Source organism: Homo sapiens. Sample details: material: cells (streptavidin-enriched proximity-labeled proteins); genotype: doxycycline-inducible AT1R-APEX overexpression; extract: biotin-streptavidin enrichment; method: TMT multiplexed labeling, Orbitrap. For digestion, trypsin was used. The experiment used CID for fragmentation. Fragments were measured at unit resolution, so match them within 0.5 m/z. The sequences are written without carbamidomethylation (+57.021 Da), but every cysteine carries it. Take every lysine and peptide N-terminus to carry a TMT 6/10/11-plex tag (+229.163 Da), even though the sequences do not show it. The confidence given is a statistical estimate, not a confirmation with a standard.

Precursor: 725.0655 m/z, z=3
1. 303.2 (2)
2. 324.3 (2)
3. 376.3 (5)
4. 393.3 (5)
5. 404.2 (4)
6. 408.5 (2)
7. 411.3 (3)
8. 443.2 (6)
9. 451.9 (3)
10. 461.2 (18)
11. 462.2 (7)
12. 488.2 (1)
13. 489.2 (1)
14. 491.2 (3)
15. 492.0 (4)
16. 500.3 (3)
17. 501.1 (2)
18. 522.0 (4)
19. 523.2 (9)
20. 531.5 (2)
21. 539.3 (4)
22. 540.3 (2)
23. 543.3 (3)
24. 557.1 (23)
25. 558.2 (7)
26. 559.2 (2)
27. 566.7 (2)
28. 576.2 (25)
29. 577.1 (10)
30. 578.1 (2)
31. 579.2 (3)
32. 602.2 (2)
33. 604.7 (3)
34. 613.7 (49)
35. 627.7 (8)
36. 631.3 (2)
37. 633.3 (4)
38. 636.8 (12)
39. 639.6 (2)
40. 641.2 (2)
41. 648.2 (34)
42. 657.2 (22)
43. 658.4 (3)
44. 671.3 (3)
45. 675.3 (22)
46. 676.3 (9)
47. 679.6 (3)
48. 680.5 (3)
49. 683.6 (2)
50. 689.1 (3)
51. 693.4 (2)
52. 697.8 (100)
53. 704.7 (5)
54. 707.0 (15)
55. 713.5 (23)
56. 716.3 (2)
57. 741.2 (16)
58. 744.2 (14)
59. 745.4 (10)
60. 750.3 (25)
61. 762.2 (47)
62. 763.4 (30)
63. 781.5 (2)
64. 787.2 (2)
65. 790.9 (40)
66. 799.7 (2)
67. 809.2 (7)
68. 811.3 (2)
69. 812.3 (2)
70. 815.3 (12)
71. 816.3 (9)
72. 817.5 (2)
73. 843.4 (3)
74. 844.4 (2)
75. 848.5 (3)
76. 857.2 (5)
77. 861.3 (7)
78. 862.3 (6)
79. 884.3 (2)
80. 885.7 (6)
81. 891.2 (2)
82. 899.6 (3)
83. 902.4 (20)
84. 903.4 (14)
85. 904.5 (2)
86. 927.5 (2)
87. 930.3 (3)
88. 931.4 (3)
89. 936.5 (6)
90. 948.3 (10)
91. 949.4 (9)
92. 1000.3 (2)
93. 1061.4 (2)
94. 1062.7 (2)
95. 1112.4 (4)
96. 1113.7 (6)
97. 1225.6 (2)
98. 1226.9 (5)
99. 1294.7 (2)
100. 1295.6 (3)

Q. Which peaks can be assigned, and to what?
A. 404.2 (y3); 443.2 (y4-H2O); 461.2 (y4); 462.2 (y4 isotope); 576.2 (y5); 577.1 (y5 isotope); 613.7 (b9^2); 631.3 (b3); 636.8 (y12^2); 648.2 (b10-H2O^2 or b10-NH3^2); 657.2 (y6-H2O or b10^2); 675.3 (y6); 676.3 (y6 isotope); 697.8 (b11-H2O^2); 744.2 (b4 or y7-H2O); 750.3 (b12^2); 762.2 (y7); 763.4 (y7 isotope); 790.9 (b13-H2O^2 or b13-NH3^2); 815.3 (b5); 843.4 (y8-H2O); 844.4 (y8-H2O isotope); 861.3 (y8); 884.3 (b6-H2O); 902.4 (b6); 903.4 (b6 isotope); 948.3 (y9); 1061.4 (y10); 1112.4 (b8); 1225.6 (b9); 1295.6 (b10-NH3)

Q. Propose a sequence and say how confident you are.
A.
1. TWNLASPLLSVSVDGTQR	99%